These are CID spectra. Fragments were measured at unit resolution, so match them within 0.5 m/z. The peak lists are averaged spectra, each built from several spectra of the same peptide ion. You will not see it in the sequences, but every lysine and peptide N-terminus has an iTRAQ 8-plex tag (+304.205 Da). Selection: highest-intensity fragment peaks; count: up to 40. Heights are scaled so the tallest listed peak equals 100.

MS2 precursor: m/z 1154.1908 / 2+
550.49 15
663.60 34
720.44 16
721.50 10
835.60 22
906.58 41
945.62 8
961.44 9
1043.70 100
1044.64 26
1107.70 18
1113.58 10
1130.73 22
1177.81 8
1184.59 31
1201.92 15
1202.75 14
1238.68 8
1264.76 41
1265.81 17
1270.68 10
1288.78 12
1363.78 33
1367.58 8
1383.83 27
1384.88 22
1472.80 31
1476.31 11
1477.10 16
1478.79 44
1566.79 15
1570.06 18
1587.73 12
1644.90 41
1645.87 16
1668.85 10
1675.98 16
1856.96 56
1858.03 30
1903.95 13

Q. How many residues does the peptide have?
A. 17 amino acid residues.

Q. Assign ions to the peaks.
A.
550.49,y2
663.60,y3
835.60,y5
906.58,y6
1177.81,y9
1264.76,y10
1363.78,y11
1477.10,y12
1675.98,y14
1043.70,b7
1130.73,b8
1201.92,b9
1288.78,b10
1472.80,b12
1644.90,b14
1856.96,b16
1113.58,b8-NH3
1270.68,b10-H2O
1383.83,b11-H2O
1044.64,b7 iso1
1265.81,y10 iso1
1645.87,b14 iso1
1858.03,b16 iso1

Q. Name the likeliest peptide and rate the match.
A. {"DIVAQIVSASIAGDIVK": 0.99}